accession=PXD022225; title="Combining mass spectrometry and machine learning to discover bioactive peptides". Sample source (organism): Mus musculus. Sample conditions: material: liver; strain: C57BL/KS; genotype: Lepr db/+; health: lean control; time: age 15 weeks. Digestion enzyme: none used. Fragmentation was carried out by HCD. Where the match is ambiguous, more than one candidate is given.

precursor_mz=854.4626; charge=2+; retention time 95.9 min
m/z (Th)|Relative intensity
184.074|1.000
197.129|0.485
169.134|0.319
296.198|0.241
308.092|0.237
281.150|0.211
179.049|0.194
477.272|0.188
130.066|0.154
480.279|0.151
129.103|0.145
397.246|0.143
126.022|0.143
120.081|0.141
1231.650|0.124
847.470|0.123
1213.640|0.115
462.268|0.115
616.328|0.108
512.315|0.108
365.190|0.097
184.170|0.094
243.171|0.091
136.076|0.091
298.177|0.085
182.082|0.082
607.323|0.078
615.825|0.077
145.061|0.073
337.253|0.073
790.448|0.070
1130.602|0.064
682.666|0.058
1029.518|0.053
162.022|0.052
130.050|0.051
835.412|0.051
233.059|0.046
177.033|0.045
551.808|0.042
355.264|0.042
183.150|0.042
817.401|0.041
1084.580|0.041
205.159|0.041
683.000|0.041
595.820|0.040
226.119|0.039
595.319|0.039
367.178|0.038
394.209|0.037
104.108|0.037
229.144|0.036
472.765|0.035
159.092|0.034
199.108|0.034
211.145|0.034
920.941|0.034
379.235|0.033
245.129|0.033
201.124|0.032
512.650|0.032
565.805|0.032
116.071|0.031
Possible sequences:
1. VPVTPPQAGPWTPVVY: very high
Mass error: +4.4 ppm
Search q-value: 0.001
Organism: Mus musculus
Measured neutral mass: 1706.911 Da
Explained peaks: 136.08 [imm(Y)] | 159.09 [imm(W)] | 169.13 [a2+] | 182.08 [y1+] | 197.13 [b2+] | 226.12 [int(AGP)] | 281.15 [y2+] | 296.20 [b3+] | 298.18 [int(PVT)] | 379.24 [b4-H2O+] | 394.21 [int(PPQA)] | 397.25 [b4+] | 477.27 [y4+] | 790.45 [b8+] | 847.47 [b9+] | 1130.60 [b11+] | 1213.64 [b12-H2O+] | 1231.65 [b12+]